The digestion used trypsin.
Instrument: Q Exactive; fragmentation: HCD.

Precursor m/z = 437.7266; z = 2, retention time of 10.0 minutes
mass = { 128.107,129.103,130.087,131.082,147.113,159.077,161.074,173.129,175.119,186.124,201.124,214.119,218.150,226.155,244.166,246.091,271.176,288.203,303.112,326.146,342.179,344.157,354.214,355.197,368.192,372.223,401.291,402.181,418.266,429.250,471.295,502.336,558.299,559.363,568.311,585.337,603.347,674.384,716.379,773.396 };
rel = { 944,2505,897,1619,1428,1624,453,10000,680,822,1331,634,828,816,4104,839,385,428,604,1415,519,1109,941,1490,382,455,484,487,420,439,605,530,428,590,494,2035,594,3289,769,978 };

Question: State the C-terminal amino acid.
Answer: K = lysine.

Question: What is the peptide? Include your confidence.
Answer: TGMNVQPK (confident, 99%)

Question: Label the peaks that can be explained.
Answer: y1+ (147.113) | y2+ (244.166) | y3+ (372.223) | y4+ (471.295) | y5+ (585.337) | y6+ (716.379) | y7+ (773.396) | b2+ (159.077) | y1-H2O+ (129.103) | y1-NH3+ (130.087) | y2-H2O+ (226.155) | y3-H2O+ (354.214) | y3-NH3+ (355.197) | y5-NH3+ (568.311) | a2+ (131.082) | internal-GMN (303.112) | internal-NVQ (342.179) | internal-GMNV (402.181)

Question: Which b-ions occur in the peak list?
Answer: b2.

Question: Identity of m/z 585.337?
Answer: m/z 585.337 is due to y5+, that is, the last 5 residues (NVQPK), charge 1+.